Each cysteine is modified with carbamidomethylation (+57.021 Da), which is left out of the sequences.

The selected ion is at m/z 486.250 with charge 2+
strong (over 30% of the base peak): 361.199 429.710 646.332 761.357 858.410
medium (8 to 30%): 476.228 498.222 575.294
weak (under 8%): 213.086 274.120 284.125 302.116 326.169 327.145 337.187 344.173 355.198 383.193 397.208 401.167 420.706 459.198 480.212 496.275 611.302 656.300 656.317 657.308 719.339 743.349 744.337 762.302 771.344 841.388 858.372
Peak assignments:
ion	m/z
y2	361.199
y3	476.228
y4	575.294
y5	646.332
y6	761.357
y7	858.410
y7(2+)	429.710
b3	326.169
b4	397.208
b5	496.275
b6	611.302
y2-NH3	344.173
y3-NH3	459.198
y6-H2O	743.349
y6-NH3	744.337
y7-NH3	841.388
y7-H2O(2+)	420.706
int(PD)	213.086
int(DW-CO)	274.120
int(PDA)	284.125
int(DW)	302.116
int(PDAV)	383.193
int(DAVD)	401.167
int(PDAVD)	498.222
Interpretation: IPDAVDWR (50%); LPDAVDWR (50%)

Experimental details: The analysed material came from Adineta vaga. Sample details: material: whole animal soluble protein extract. Digested with trypsin. Instrument of acquisition: timsTOF Pro.